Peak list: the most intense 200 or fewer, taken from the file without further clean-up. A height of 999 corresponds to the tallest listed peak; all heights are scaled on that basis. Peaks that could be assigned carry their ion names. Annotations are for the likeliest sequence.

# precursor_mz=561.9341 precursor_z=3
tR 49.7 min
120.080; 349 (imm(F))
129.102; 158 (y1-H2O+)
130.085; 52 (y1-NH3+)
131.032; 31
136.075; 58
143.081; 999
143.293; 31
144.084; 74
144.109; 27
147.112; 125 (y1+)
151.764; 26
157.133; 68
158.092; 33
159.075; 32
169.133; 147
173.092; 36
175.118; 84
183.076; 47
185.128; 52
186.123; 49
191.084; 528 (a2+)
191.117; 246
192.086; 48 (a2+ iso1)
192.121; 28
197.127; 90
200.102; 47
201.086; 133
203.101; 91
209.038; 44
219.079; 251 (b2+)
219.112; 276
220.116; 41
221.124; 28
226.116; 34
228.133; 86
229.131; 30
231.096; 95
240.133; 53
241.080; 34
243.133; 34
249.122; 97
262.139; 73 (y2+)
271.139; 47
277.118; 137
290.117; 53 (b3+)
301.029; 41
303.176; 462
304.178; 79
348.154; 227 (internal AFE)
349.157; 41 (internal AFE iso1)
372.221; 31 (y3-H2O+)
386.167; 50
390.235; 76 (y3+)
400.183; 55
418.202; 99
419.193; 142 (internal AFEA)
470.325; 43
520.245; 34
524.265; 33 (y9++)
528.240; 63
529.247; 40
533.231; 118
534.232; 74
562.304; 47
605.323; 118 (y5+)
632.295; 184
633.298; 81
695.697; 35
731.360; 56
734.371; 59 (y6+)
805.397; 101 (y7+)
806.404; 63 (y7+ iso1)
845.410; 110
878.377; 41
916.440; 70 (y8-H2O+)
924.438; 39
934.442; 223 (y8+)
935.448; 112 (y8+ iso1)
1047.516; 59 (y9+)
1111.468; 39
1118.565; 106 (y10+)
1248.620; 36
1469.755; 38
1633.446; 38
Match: SMAFEAIEAESQKDK 0.99
Modifications: none
Chemical formula: C71H114N18O27S
Theoretical neutral mass: 1682.7822 Da
Precursor error: -1.0 ppm
Explained intensity: 37%
Backbone bonds with an ion: 11 of 14
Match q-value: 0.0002
Protein's organism: Nitrospira moscoviensis
Stretches of unproven order: S1-M2, F4-E5, S11-Q12

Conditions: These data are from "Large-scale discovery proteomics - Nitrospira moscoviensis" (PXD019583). In terms of species, the sample is from Nitrospira moscoviensis. Recorded for this sample: run type: fraction series; strain: M-1; genome: NZ_CP011801.1; material: cells; medium: NOB mineral salts medium with nitrite; setting: membrane bioreactor, steady state; extract: soluble protein fraction, high pH reversed-phase fractionated; fraction: high pH fraction 2. Protease: trypsin. What were the spectra measured on? Q Exactive.